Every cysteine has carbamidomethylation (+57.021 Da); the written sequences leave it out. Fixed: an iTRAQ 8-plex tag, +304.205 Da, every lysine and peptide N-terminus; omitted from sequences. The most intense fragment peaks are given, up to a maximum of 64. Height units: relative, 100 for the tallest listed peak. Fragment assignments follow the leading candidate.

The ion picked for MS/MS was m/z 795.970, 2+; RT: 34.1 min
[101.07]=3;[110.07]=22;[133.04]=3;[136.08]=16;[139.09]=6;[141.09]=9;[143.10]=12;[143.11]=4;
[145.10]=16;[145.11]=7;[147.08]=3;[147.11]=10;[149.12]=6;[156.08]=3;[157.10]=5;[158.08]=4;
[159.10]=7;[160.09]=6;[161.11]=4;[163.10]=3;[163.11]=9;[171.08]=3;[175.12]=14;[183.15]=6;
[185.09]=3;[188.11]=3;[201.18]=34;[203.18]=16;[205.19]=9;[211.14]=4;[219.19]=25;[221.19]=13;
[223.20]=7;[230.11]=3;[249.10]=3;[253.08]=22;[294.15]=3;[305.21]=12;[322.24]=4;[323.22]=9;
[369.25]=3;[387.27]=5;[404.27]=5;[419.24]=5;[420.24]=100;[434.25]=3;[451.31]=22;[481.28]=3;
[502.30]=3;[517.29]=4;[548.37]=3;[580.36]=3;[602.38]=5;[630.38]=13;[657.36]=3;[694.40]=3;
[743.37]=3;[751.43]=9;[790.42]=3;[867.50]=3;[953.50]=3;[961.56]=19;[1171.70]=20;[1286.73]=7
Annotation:
420.24  b1
451.31  y1
481.28  y6++
517.29  b2
580.36  y2
602.38  a3
630.38  b3
694.40  y3
751.43  y4
961.56  y6
1171.70  y8
Hits:
1. DPLPIGNEK | 0.99
Mods: only the fixed ones
Monoisotopic mass: 1589.9238 Da
Share of listed intensity explained: 33%
Backbone bonds with an ion: 7 of 8
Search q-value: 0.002

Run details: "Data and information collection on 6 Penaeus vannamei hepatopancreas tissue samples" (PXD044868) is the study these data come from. The sample was sourced from Penaeus vannamei. Experimental condition: material: hepatopancreas; treatment: white spot syndrome virus infection; time: 12 h post infection. Protein cleavage by trypsin. The peptides were measured on Q Exactive HF.